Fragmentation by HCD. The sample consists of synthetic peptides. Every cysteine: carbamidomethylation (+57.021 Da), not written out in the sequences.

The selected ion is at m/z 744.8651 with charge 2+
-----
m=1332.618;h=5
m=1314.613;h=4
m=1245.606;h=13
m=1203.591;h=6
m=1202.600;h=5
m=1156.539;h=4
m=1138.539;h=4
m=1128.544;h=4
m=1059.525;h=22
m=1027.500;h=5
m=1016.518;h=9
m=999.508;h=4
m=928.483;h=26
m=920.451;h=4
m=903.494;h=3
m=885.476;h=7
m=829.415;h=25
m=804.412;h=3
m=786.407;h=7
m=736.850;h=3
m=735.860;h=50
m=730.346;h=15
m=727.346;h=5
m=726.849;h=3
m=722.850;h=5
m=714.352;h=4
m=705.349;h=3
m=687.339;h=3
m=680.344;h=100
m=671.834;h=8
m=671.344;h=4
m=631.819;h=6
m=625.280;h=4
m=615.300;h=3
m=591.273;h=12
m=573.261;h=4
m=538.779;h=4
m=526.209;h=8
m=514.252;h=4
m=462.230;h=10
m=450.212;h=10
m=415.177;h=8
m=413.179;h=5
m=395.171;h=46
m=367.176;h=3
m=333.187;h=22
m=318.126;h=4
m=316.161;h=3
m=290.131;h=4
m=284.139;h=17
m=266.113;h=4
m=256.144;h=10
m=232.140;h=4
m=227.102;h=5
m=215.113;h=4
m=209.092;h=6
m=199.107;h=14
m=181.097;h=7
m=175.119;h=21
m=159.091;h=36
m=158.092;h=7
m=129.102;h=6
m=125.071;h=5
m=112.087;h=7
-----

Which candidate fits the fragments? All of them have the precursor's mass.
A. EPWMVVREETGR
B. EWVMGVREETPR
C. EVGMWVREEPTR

A fits best.

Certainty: secure, 99%
Assignments: 175.119 = y1; 232.140 = y2; 333.187 = y3; 462.230 = y4; 591.273 = y5; 538.779 = y9++; 631.819 = y10++; 680.344 = y11++; 227.102 = b2; 413.179 = b3; 1027.500 = b8; 514.252 = b8++; 1156.539 = b9; 1314.613 = b11; 158.092 = y1-NH3; 215.113 = y2-NH3; 316.161 = y3-NH3; 573.261 = y5-H2O; 730.346 = y6-NH3; 829.415 = y7-NH3; 928.483 = y8-NH3; 1059.525 = y9-NH3; 1245.606 = y10-NH3; 671.344 = y11-H2O++; 671.834 = y11-NH3++; 209.092 = b2-H2O; 395.171 = b3-H2O; 526.209 = b4-H2O; 625.280 = b5-H2O; 1138.539 = b9-H2O; 199.107 = a2; 999.508 = a8; 1128.544 = a9; 735.860 = p-H2O++; 256.144 = internal-PW-CO; 284.139 = internal-PW; 290.131 = internal-WM-CO; 318.126 = internal-WM; 415.177 = internal-PWM; 112.087 = R-NH3 immonium; 159.091 = W immonium